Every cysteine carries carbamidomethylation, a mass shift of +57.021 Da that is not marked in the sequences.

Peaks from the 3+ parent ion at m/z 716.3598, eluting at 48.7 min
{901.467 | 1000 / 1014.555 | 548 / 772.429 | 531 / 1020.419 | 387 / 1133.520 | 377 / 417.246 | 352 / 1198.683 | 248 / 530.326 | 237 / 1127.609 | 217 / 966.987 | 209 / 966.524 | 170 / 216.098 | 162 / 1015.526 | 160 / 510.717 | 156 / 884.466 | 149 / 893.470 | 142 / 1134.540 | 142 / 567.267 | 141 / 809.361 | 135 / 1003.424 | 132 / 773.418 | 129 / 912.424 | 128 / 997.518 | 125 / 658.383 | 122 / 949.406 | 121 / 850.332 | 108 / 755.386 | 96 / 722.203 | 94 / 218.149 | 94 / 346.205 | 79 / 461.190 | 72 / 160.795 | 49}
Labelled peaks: 218.149 y2 +AK | 346.205 y3 +Q | 417.246 y4 +A | 530.326 y5 +L | 658.383 y6 +Q | 772.429 y7 +N | 901.467 y8 +E | 1014.555 y9 +L | 1198.683 y11 +AL | 216.098 b2 +TN | 850.332 b7 | 949.406 b8 +V | 1020.419 b9 +A | 510.717 b9++ | 1133.520 b10 +L | 567.267 b10++ | 809.361 b14++ | 997.518 y9-NH3 | 884.466 y16-NH3++
ID: TNM[Oxidation]EDDKVALLENQLAQAK (confidence 0.99)
Modified residues: oxidation on M3
Matched intensity: 74%
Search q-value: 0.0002
Observed mass: 2146.058 Da

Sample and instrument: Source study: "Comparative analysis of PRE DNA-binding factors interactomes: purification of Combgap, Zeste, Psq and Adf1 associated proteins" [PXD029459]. The origin of the sample is Drosophila melanogaster. Affinity purification coupled to mass spectrometry was used to identify proteins associated with four Polycomb Response Element DNA-binding factors (Combgap, Psq, Zeste and Adf1) in Drosophila. Nuclear extracts from S2 cells were immunoprecipitated with polyclonal antibodies against each factor or with non-immune rabbit IgG as a control, each in triplicate. Sample details: strain: S2 cells; material: nuclear extract; extract: immunoprecipitation eluate. The digesting enzyme was trypsin. Tandem mass spectra were obtained on Orbitrap Fusion Lumos.